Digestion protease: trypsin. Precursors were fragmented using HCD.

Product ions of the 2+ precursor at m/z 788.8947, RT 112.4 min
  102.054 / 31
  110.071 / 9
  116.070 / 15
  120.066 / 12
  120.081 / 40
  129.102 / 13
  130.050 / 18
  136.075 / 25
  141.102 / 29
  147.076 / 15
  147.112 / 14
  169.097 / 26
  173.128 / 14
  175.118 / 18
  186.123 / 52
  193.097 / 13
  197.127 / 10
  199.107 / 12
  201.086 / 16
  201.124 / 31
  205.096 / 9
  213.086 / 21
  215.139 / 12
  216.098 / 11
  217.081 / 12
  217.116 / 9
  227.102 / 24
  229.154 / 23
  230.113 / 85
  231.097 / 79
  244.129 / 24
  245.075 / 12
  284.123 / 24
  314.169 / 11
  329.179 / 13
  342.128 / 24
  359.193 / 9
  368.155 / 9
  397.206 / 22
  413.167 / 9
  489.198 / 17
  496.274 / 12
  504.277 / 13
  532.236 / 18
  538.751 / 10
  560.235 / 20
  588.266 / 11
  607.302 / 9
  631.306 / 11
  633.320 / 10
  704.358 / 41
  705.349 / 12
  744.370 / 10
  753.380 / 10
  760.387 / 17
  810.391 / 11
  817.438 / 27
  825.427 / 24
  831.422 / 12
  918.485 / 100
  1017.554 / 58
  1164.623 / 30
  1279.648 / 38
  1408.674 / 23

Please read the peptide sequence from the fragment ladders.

Precursor m/z 788.8947, charge 2+, neutral mass 1575.775 Da.

y ions in order from the C-terminus, measured from water plus a proton (19.018):
y1 175.118: +156.100 = R
y? 504.277: +329.159 = unidentified residues
y? 633.320: +129.043 = E
y? 704.358: +71.038 = A
y? 817.438: +113.080 = L/I
y? 918.485: +101.047 = T
y? 1017.554: +99.069 = V
y? 1164.623: +147.069 = F
y? 1279.648: +115.025 = D
y? 1408.674: +129.026 = E
Subtract the last y ion from the whole peptide (MH+): 168.11 = possibly A + P

With a proton (1.007) as the starting point, the b ladder from the N-terminus reads:
b2 169.097: +168.090 = possibly A + P
b4 413.167: +244.070 = possibly D + E, or M(+15.99) + P
b5 560.235: +147.068 = F

Reading, N- to C-terminus: [168.090]EDFVTLAE[329.159]R (unresolved stretches are given as masses). Any L could be I.

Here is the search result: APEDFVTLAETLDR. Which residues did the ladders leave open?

- AP: calculated 168.090, observed 168.090
- TLD: calculated 329.159, observed 329.159
Total: 1575.778 Da calculated, 1575.775 Da from the precursor.

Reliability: very strong
Peak assignments: y8 at 918.485 | y9 at 1017.554 | y6 at 704.358 | imm. F at 120.081 | y11 at 1279.648 | imm. E at 102.054 | y10 at 1164.623 | a2 at 141.102 | y7 at 817.438 | b2 at 169.097 | int. PED at 342.128 | y12 at 1408.674 | b5 at 560.235 | y1 at 175.118 | a5 at 532.236 | int. PEDF at 489.198 | y4 at 504.277 | int. PEDFV at 588.266 | int. LAE at 314.169 | y5 at 633.320 | y13-H2O 2+ at 744.370 | y13 2+ at 753.380 | b4 at 413.167